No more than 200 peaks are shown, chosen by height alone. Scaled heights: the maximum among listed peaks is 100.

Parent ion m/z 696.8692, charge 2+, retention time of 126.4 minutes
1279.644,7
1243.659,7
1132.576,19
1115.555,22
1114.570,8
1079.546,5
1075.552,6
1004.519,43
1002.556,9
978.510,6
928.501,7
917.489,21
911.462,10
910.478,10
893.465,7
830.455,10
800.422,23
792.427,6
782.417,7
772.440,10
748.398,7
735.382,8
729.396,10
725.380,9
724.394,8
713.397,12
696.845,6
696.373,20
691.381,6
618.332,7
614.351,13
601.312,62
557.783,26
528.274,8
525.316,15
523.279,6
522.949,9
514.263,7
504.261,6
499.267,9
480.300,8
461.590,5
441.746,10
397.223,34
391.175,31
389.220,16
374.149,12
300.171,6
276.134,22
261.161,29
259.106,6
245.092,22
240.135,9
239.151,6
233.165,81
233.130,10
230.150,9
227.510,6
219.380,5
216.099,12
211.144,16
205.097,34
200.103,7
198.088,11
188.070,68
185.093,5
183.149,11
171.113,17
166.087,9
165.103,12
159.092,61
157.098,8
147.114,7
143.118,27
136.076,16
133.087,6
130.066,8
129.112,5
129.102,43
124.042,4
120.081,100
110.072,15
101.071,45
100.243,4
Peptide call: IFQSSTKPLWW
Confidence: firm
Mods: none; Formula: C69H97N15O16; Error: +0.1 ppm; Cleavages seen: 9 of 10; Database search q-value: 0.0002; Peptide ends: one end was not made by the enzyme
Peak assignments:
mz,ion
101.071,Q immonium
120.081,F immonium
159.092,W immonium
183.149,PL-28 internal
198.088,QS-18 internal
205.097,y1
211.144,PL internal
216.099,QS internal
230.150,TK internal
233.165,a2
261.161,b2
276.134,FQ internal
300.171,LW internal
389.220,b3
391.175,y2
397.223,PLW internal
504.261,y3
525.316,KPLW internal
557.783,y9-18^2
601.312,y4
792.427,b7
830.455,y6
917.489,y7
1002.556,b9
1004.519,y8
1114.570,y9-18
1115.555,y9-17
1132.576,y9
1279.644,y10

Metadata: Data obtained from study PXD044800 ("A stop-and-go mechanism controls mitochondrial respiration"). The sample was prepared from Saccharomyces cerevisiae. Sample conditions: material: mitochondria. The protein sample was treated with trypsin for digestion. The instrument in this experiment was Orbitrap Exploris 480.